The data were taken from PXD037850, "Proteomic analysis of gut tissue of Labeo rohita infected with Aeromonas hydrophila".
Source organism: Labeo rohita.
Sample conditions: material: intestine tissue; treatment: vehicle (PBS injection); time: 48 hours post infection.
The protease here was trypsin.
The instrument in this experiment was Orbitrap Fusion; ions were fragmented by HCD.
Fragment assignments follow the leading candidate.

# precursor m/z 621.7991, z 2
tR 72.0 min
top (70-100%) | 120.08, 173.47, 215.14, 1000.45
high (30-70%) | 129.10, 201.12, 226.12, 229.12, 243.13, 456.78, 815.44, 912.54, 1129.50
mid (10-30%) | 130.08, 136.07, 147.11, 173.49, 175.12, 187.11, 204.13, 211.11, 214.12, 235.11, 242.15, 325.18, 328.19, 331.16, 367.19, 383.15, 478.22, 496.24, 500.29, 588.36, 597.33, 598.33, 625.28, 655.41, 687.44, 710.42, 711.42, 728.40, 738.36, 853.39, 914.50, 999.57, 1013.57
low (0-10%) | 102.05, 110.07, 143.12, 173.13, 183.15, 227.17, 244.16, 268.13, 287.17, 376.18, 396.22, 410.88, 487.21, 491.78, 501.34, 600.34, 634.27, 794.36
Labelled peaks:
* 147.11 = y1 +K
* 204.13 = y2 +G
* 367.19 = y3 +Y
* 496.24 = y4 +E
* 625.28 = y5 +E
* 738.36 = y6 +L
* 853.39 = y7 +D
* 1000.45 = y8 +F
* 1129.50 = y9 +E
* 243.13 = b2 +IE
* 129.10 = y1-H2O
* 130.08 = y1-NH3
* 187.11 = y2-NH3
* 478.22 = y4-H2O
* 487.21 = b4-H2O
* 215.14 = a2
* 376.18 = int. FDL
* 102.05 = immonium E
* 120.08 = immonium F
* 136.07 = immonium Y
Plausible peptides:
- IEFDLEEYGK - 99%
Modifications: none
Elemental formula: C57H83N11O20
Error: +1.7 ppm
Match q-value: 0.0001
Measured neutral mass: 1241.584 Da
Stretches of unproven order: none